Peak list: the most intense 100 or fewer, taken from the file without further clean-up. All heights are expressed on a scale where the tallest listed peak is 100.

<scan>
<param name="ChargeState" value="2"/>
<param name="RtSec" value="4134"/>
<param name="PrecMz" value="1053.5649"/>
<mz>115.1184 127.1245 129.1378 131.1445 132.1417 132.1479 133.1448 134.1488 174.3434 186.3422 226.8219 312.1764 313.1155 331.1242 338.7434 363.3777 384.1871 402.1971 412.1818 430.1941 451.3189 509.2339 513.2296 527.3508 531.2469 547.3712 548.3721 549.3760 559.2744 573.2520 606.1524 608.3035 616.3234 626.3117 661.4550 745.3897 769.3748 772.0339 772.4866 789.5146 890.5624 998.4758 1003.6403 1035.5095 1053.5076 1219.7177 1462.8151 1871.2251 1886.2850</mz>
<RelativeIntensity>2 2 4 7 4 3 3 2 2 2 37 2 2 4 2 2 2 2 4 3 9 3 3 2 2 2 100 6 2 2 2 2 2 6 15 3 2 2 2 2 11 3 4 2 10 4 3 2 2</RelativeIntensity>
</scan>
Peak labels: y1+ +K[+304.2071] = 451.3189 | y2+ +P = 548.3721 | y3+ +I = 661.4550 | y4+ +Q = 789.5146 | y5+ +T = 890.5624 | y6+ +L = 1003.6403 | y8+ +TD = 1219.7177 | y10+ +NE = 1462.8151 | b4+ = 331.1242 | b5+ +V = 430.1941 | y4-NH3+ = 772.4866 | b4-H2O+ = 313.1155 | b5-H2O+ = 412.1818 | b6-H2O+ = 513.2296 | b7-H2O+ = 626.3117 | a5+ = 402.1971 | reporter = 127.1245 | reporter = 129.1378 | reporter = 131.1445 | reporter = 132.1417 | reporter = 132.1479 | reporter = 133.1448 | reporter = 134.1488 | y2+ isotope = 549.3760
Peptide call: GGDTVTLNETDLTQIPK[+304.2071] 0.99
PTMs: a TMTpro tag on K17; Theoretical neutral mass: 2105.1177 Da; Mass error: -1.1 ppm; Bonds covered: 10 of 16; Precursor neutral mass: 2105.115 Da; Order taken from the database: G1-T4, T6-L7, N8-E9, T10-D11

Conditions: Peptides were generated by digestion with trypsin. Data acquired on Orbitrap Fusion Lumos.